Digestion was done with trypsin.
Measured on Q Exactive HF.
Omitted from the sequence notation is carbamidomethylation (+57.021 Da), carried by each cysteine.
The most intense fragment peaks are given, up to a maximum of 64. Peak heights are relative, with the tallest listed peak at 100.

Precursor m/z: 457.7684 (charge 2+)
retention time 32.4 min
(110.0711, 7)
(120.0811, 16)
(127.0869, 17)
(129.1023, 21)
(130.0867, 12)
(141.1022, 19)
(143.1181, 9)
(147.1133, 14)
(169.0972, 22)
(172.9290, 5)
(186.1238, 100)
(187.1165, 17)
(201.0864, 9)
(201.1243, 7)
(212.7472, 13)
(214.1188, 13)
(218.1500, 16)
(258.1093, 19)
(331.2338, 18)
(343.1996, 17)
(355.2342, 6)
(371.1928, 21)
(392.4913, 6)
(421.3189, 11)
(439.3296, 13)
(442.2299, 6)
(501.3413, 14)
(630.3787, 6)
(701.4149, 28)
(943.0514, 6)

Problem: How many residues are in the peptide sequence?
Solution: Length: 9 residues.

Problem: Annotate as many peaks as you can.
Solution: y1-H2O = 129.1023, y1-NH3 = 130.0867, y1 = 147.1133, a2 = 186.1238, int(AE) = 201.0864, y2-NH3 = 201.1243, b2 = 214.1188, y2 = 218.1500, int(AEG) = 258.1093, y3 = 331.2338, int(GIIA) = 355.2342, int(AEGI) = 371.1928, y5 = 501.3413, y6 = 630.3787, y7 = 701.4149

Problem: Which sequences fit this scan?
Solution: NVAEGIIAK
Confidence: secure
Alternative assignments: none